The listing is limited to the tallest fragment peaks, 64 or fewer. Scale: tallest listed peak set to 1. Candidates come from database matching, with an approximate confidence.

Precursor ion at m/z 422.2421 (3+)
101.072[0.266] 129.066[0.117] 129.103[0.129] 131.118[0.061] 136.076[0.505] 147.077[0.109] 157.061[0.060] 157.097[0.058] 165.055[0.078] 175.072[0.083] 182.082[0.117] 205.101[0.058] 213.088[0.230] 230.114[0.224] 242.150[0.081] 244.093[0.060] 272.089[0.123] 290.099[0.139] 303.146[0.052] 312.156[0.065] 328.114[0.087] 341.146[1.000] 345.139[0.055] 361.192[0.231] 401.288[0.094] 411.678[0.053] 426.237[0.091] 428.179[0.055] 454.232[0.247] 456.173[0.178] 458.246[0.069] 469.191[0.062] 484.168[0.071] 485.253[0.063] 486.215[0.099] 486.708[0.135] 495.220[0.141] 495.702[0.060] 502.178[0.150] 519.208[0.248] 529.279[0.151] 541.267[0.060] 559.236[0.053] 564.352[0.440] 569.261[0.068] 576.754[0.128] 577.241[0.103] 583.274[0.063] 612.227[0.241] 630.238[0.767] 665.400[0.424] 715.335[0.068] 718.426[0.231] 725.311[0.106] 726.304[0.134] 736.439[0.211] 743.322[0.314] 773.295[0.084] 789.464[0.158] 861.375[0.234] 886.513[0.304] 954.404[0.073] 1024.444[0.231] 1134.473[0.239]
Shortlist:
* KTMPAATYRLL | 99%
Elemental formula: C57H97N15O15S; Calculated monoisotopic mass: 1263.7009 Da; Explained intensity: 26%; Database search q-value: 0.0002; From protein: Amyloid-beta A4 precursor protein-binding family A member 3 (APBA3, O96018); Measured neutral mass: 1263.704 Da; Order not shown by the fragments: K1-M3, R9-L11
Ion assignments:
136.076: imm(Y)
564.352: y4
665.400: y5
886.513: y8-H2O
361.192: b3
718.426: y6-H2O
736.439: y6
789.464: y7-H2O
529.279: b5
401.288: y3
458.246: b4

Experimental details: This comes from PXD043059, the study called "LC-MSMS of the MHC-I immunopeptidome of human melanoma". Sample: Homo sapiens. Sample details: extract: MHC class I immunoprecipitated peptides. Digestion protocol: none (no protease). For these measurements the instrument was orbitrap.